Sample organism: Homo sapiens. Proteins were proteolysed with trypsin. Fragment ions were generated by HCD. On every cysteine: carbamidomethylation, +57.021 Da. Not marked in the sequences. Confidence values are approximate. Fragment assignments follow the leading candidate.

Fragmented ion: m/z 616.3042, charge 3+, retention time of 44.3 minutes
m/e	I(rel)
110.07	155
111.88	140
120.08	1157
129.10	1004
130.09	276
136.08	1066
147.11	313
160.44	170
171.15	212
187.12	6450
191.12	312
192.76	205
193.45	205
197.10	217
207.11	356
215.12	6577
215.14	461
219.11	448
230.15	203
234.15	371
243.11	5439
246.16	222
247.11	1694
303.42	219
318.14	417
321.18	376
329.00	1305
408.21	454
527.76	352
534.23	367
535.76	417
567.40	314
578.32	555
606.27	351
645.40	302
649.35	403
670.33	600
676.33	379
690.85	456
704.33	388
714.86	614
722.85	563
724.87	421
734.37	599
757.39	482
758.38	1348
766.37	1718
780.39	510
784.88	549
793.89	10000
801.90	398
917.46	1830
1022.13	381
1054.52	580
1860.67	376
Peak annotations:
- 147.11: y1
- 234.15: y2
- 321.18: y3
- 408.21: y4
- 578.32: y6
- 649.35: y7
- 780.39: y8
- 917.46: y9
- 1054.52: y10
- 527.76: y10(2+)
- 714.86: y14(2+)
- 758.38: y15(2+)
- 793.89: y16(2+)
- 129.10: y1-H2O
- 130.09: y1-NH3
- 784.88: y16-H2O(2+)
- 243.11: b2-H2O
- 110.07: Imm-H
- 120.08: Imm-F
Peptide: (ac)-FAASGGFLHHMAGLSSSK - near certain
Modifications: acetylation on the N-terminus
Monoisotopic mass: 1845.8832 Da
Error: +4.1 ppm
Intensity explained: 47%
Cleavages seen: 12 of 17
From protein: Polymerase delta-interacting protein 3 (POLDIP3, Q9BY77)
Location: 201-218
Residues whose order the peaks leave open: F1-A2, G5-L8, G13-L14